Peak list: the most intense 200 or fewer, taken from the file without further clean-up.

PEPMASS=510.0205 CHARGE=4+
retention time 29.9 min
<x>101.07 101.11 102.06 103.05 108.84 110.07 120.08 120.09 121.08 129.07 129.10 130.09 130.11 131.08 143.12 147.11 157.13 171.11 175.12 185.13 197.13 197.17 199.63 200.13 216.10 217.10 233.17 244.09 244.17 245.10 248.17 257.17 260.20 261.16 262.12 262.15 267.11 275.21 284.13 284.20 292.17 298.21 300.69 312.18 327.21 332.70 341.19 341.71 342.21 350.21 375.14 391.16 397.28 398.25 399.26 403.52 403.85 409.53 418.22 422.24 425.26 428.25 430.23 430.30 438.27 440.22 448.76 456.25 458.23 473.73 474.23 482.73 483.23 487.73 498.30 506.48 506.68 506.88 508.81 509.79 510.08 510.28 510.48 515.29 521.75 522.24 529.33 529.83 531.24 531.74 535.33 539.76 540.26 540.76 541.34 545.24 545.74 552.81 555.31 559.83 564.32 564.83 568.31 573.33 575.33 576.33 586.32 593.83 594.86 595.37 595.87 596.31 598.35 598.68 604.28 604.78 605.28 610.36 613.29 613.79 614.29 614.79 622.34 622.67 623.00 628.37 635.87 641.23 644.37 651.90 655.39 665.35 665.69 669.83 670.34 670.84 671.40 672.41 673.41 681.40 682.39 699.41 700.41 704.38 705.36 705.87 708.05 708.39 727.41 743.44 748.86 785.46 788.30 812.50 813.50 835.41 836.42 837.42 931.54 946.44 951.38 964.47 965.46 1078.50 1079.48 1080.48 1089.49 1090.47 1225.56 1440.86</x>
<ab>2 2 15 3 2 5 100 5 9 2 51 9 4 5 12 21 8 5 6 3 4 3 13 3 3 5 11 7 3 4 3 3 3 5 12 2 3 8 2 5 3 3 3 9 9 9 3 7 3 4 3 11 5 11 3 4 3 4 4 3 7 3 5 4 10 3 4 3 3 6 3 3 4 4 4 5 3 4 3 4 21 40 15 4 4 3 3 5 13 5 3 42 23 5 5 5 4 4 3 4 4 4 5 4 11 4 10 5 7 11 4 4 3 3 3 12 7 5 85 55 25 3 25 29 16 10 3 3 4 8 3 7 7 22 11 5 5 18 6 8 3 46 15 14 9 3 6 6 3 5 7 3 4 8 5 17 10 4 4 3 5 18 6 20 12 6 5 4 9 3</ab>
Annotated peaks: Imm-K (101.11) | Imm-E (102.06) | Imm-H (110.07) | Imm-F (120.08) | Imm-F isotope (121.08) | y1-H2O (129.10) | y1-NH3 (130.09) | y1-H2O isotope (130.11) | int GL-CO (143.12) | y1 (147.11) | int AI-CO (157.13) | int GL (171.11) | int AI (185.13) | int NE-CO (216.10) | int IF-CO (233.17) | int NE (244.09) | int IF (261.16) | int FN (262.12) | int EH (267.11) | y2 (275.21) | int YK (292.17) | b7^2+ (350.21) | int FNE (391.16) | y6^2+ (418.22) | int KGLE (428.25) | y3 (438.27) | y7-H2O^2+ (473.73) | y7-H2O^2+ isotope (474.23) | y7^2+ (482.73) | y8-NH3^2+ (531.24) | y8-NH3^2+ isotope (531.74) | y8^2+ (539.76) | y8^2+ isotope (540.26) | y8^2+ 2nd isotope (540.76) | b5 (541.34) | y4 (575.33) | y9-H2O^2+ (604.28) | y9-NH3^2+ (604.78) | y9-NH3^2+ isotope (605.28) | b6-H2O (610.36) | y9^2+ (613.29) | y9^2+ isotope (613.79) | y9^2+ 2nd isotope (614.29) | y9^2+ 3rd isotope (614.79) | b6 (628.37) | y10^2+ (669.83) | y10^2+ isotope (670.34) | y10^2+ 2nd isotope (670.84) | b7-H2O (681.40) | b7 (699.41) | b7 isotope (700.41) | y5 (704.38) | y11^2+ (705.36) | y11^2+ isotope (705.87) | y12^2+ (748.86) | b8 (812.50) | b8 isotope (813.50) | y6 (835.41) | y6 isotope (836.42) | y6 2nd isotope (837.42) | y7-H2O (946.44) | y7 (964.47) | y8 (1078.50) | y9 (1225.56)
Assignment: IKGLESAIFNEMEHYKK
Assignment confidence: 99%
Mods: none | Formula: C92H145N23O27S | Calculated mass: 2036.0401 Da | Bonds covered: 12 of 16 | Protein match: Aminotransferase (SAMN02745219_00355, A0A1M6B9D4) | Measured neutral mass: 2036.053 Da | Residues whose order the peaks leave open: I1-E5

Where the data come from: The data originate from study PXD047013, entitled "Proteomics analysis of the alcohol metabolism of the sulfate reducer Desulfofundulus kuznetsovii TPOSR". Sample: Desulfofundulus sp. TPOSR. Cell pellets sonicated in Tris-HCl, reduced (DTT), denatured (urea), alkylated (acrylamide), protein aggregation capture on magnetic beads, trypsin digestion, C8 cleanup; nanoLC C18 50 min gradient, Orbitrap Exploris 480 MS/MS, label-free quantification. The sample: strain: TPOSR (DSM 110707); genome: GCF_011393055.1; material: cells; treatment: lactate (20 mM) as electron donor; time: mid-exponential phase. Digested with trypsin. The instrument was Orbitrap Exploris 480, and the fragmentation method was HCD.